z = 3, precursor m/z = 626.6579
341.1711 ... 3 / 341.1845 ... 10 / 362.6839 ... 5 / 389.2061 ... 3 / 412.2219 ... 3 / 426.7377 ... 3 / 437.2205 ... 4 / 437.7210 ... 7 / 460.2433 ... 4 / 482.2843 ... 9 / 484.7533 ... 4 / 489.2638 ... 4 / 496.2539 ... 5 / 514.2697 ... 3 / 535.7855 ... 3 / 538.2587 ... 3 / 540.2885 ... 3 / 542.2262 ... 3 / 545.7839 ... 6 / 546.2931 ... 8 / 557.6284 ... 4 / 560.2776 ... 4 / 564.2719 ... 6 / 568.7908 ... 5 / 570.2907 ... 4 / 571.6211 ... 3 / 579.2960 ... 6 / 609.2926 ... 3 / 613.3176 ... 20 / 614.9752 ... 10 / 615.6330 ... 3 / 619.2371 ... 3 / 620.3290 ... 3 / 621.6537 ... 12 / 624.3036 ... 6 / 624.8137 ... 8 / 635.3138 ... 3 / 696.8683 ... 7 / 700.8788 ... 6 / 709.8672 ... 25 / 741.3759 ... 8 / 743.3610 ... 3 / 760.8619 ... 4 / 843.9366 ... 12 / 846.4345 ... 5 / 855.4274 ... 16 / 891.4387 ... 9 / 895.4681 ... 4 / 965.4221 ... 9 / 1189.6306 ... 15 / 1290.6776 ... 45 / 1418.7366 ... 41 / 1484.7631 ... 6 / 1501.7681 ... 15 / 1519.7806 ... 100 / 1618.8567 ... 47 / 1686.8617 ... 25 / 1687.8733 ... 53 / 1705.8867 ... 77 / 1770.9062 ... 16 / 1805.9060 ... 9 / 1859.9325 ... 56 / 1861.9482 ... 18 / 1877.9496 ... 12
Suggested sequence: ATSVTQTVVAERPFTDR [secure, 99%]
Modifications: none; Chemical formula: C80H132N24O28; Calculated mass: 1876.9643 Da; Explained intensity: 55%; Protein match: Periplasmic multidrug efflux lipoprotein (CCNA_01261, A0A0H3C6X3); Position in protein: 41-57; Protein's organism: Caulobacter vibrioides; Residues the ladder does not order: A1-T2, A10-R12, F14-R17
Fragment matches:
| m/z | ion |
|---|---|
| 1519.78 | y13 |
| 1705.89 | y15 |
| 1687.87 | y15-H2O |
| 1618.86 | y14 |
| 1290.68 | y11 |
| 1418.74 | y12 |
| 709.87 | y12++ |
| 1189.63 | y10 |
| 1501.77 | y13-H2O |
| 341.18 | b4-H2O |
| 545.78 | y9++ |
| 496.25 | y8++ |
| 895.47 | y16-NH3++ |
| 570.29 | b6-H2O |
| 460.24 | b5 |
| 538.26 | y4 |
| 540.29 | y14+++ |
| 635.31 | y5 |

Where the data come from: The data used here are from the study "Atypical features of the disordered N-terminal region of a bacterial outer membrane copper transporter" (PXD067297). Source organism: Caulobacter vibrioides NA1000. The sample: strain: NA1000; medium: PYE. Protease: trypsin. MS used: timsTOF Pro.